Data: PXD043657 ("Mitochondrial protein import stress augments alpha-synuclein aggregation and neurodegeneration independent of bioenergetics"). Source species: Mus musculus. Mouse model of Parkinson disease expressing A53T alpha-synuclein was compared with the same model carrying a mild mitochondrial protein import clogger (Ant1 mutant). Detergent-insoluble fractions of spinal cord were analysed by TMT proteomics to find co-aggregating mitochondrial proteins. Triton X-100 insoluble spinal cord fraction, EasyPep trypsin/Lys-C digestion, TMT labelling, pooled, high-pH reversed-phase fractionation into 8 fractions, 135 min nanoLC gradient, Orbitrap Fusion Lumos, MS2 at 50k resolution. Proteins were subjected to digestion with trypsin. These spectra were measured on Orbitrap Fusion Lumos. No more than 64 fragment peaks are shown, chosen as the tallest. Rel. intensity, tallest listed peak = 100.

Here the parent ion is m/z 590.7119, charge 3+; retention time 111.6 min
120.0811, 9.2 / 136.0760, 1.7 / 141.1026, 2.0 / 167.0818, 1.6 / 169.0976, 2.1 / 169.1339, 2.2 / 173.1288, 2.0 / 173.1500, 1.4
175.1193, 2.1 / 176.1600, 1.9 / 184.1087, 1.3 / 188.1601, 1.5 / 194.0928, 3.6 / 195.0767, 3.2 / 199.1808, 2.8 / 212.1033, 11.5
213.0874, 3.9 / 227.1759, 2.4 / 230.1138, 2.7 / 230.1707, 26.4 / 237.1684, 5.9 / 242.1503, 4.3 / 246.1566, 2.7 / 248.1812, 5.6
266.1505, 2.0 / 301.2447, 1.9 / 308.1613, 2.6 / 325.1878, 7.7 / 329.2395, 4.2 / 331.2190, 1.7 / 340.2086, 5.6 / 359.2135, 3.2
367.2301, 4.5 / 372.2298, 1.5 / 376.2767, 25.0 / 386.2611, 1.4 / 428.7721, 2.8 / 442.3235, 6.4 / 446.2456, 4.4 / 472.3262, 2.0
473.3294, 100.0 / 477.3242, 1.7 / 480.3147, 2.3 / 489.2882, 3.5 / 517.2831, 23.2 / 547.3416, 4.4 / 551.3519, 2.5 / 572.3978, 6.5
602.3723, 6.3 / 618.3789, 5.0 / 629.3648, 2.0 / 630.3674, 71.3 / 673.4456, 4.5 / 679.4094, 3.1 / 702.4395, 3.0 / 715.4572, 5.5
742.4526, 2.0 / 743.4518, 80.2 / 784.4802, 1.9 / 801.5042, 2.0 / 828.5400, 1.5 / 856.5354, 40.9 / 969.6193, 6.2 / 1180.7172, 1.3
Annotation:
376.2767 → y1+
473.3294 → y2+
237.1684 → y2++
572.3978 → y3+
673.4456 → y4+
801.5042 → y5+
359.2135 → b1+
446.2456 → b2+
517.2831 → b3+
630.3674 → b4+
743.4518 → b5+
856.5354 → b6+
969.6193 → b7+
784.4802 → y5-NH3+
1180.7172 → b9-H2O+
331.2190 → a1+
489.2882 → a3+
602.3723 → a4+
715.4572 → a5+
828.5400 → a6+
199.1808 → int LI-CO
212.1033 → int QT-H2O
227.1759 → int LI
230.1138 → int QT
242.1503 → int LQ
230.1707 → intact tag
ID: (+229.16)-ESALILLQTVPK(+229.16) (firm, 99%)
PTMs: a TMT 6/10/11-plex tag on the N-terminus and a TMT 6/10/11-plex tag on K12
Calculated monoisotopic mass: 1769.1068 Da
Precursor error: +4.0 ppm
Matched intensity: 79%
Bonds covered: 11 of 11
Protein: Proton-coupled zinc antiporter SLC30A1 (Slc30a1, Q60738)
Position in protein: 333-344
Measured neutral mass: 1769.114 Da